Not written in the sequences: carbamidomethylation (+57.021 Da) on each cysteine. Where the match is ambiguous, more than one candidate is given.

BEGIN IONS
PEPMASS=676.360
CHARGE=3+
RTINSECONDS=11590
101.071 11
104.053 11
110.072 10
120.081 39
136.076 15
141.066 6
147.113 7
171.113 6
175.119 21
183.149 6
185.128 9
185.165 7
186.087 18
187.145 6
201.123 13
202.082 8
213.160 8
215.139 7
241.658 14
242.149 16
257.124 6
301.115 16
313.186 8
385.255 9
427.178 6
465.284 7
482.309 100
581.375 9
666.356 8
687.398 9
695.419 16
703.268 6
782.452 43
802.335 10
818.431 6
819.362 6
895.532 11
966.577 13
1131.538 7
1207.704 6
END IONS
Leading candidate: ANDYANAVLQALSNVPPLR with an M+1 precursor
Conf.: 0.90
Modified residues: none | Chemical formula: C89H144N26O28 | Monoisotopic mass: 2025.0643 Da | Intensity explained: 78% | Cleavages seen: 11 of 18 | Protein match: Ubiquitin carboxyl-terminal hydrolase 39 (USP39, Q53GS9) | Measured neutral mass: 2026.058 Da (M+1 peak) | Order not fixed by the main ion series: A1-N2, Y4-V8, L9-Q10, P17-L18
Fragment annotation: {"482.309": "y4", "782.452": "y7", "175.119": "y1", "186.087": "b2", "242.149": "internal-LQ", "695.419": "y6", "301.115": "b3", "136.076": "imm Y", "241.658": "y4(2+)", "201.123": "internal-LS", "966.577": "y9", "895.532": "y8", "101.071": "imm Q", "802.335": "b8-NH3", "581.375": "y5", "185.128": "internal-AL", "385.255": "y3", "313.186": "internal-LQA", "213.160": "internal-VL", "202.082": "internal-SN", "465.284": "y4-NH3", "1131.538": "b11", "185.165": "internal-VL-CO", "257.124": "internal-ANA", "1207.704": "y11", "703.268": "b7-NH3", "819.362": "b8", "171.113": "internal-AV"}

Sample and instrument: Source species: Homo sapiens. Recorded for this sample: material: prostate tissue, FFPE radical prostatectomy; method: Super-SILAC spike-in standard, Q Exactive; extract: whole cell protein extract, FASP digest, SAX fractionation. Cleavage enzyme: trypsin. Acquired with HCD fragmentation.